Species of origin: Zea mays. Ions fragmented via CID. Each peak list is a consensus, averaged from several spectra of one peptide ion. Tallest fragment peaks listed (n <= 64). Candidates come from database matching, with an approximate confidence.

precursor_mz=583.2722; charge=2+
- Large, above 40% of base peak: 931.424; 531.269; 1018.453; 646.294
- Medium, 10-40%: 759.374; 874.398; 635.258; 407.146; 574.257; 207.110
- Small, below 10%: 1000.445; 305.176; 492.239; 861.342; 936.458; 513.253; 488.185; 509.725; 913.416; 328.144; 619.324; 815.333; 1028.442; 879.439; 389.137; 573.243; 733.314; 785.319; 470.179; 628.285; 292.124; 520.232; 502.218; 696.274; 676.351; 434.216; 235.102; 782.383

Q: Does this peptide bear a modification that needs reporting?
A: No, none to report.

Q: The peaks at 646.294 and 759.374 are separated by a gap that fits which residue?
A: Spacing 113.080 -> leucine or isoleucine (L/I), residue mass 113.084.

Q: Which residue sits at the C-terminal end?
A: Lysine, symbol K.

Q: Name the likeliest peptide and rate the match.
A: FSGDLDPETGK
Confidence in the match: secure
Also possible: none found

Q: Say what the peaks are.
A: 931.424: y(9); 531.269: y(5); 1018.453: y(10); 646.294: y(6); 759.374: y(7); 874.398: y(8); 635.258: b(6); 407.146: b(4); 574.257: precursor-H2O++; 207.110: a(2); 1000.445: y(10)-H2O; 305.176: y(3); 492.239: a(5); 861.342: b(8); 513.253: y(5)-H2O; 509.725: y(10)++; 913.416: y(9)-H2O; 328.144: PET internal; 389.137: b(4)-H2O; 628.285: y(6)-H2O; 292.124: b(3); 520.232: b(5); 502.218: b(5)-H2O; 434.216: y(4); 235.102: b(2)

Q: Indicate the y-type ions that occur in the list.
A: y3, y4, y5, y6, y7, y8, y9 and y10.